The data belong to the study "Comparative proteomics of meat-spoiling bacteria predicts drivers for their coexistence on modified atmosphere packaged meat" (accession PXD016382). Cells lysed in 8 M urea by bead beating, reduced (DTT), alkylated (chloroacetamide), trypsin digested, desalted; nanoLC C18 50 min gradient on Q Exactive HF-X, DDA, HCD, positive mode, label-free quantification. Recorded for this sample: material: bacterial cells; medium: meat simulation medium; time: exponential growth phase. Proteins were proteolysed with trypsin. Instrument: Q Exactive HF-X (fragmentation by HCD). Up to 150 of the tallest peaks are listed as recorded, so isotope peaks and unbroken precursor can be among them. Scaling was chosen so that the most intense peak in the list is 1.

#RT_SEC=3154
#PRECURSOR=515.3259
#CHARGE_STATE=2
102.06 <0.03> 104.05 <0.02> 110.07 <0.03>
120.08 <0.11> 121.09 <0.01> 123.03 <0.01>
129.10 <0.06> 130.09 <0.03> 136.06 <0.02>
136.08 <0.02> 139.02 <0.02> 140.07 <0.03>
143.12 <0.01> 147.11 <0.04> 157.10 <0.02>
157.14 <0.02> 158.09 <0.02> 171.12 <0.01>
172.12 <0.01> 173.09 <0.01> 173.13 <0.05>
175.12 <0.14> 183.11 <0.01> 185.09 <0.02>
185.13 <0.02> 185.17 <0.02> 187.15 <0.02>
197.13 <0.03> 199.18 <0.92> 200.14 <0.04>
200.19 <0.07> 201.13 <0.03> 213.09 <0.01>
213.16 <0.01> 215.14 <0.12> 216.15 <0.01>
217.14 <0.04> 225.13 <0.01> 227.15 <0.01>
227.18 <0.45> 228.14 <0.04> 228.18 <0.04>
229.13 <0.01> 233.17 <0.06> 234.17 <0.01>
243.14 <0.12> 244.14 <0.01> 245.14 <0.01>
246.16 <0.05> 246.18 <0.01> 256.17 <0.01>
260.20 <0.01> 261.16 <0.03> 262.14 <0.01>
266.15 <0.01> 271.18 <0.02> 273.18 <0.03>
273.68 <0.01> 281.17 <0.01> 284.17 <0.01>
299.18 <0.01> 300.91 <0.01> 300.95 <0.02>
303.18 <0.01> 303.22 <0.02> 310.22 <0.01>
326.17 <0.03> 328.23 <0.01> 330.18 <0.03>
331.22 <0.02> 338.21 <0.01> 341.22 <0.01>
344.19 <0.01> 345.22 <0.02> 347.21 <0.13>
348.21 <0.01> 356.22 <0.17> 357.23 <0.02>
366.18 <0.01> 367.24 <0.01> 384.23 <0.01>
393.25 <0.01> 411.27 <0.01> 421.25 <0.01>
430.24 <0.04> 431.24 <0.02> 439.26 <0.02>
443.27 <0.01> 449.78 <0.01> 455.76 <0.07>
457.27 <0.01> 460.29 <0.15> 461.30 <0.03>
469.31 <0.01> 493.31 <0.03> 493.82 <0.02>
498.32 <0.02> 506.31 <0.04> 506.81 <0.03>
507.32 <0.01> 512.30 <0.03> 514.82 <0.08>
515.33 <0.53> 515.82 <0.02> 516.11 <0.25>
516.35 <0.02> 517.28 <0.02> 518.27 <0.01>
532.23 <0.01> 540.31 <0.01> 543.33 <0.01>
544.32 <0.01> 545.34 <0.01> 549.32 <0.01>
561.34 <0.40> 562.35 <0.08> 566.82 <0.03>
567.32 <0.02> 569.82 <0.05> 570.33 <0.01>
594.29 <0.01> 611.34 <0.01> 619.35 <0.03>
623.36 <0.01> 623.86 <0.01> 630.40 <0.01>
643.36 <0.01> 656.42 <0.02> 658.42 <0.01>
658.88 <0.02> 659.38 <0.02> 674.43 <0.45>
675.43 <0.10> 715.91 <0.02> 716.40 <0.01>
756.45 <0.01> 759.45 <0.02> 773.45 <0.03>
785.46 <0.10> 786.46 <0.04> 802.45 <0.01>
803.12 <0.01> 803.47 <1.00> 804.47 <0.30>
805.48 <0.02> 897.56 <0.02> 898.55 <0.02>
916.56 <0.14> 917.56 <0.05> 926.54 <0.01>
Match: LLELTLTAR
ID confidence: 0.99
Mods: none
Precursor error: +13.8 ppm
Backbone bonds with an ion: 8 of 8
Measured neutral mass: 1028.637 Da
Peak annotations: 175.12 y1 +R, 246.16 y2 +A, 347.21 y3 +T, 460.29 y4 +L, 561.34 y5 +T, 281.17 y5++, 674.43 y6 +L, 803.47 y7 +E, 916.56 y8 +L, 227.18 b2 +LL, 356.22 b3 +E, 469.31 b4 +L, 158.09 y1-NH3, 229.13 y2-NH3, 330.18 y3-NH3, 443.27 y4-NH3, 543.33 y5-H2O, 544.32 y5-NH3, 656.42 y6-H2O, 785.46 y7-H2O, 898.55 y8-H2O, 338.21 b3-H2O, 199.18 a2, 328.23 a3, 173.09 int(TA), 187.15 int(LT-CO), 197.13 int(LT-H2O), 215.14 int(LT), 225.13 int(LE-H2O), 243.14 int(LE), 326.17 int(ELT-H2O), 344.19 int(ELT), 457.27 int(LELT), 102.06 imm(E), 200.19 a2 iso1, 216.15 int(LT) iso1, 228.18 b2 iso1, 244.14 int(LE) iso1, 348.21 y3 iso1, 357.23 b3 iso1, 461.30 y4 iso1, 562.35 y5 iso1, 675.43 y6 iso1, 786.46 y7-H2O iso1, 804.47 y7 iso1, 805.48 y7 iso2, 917.56 y8 iso1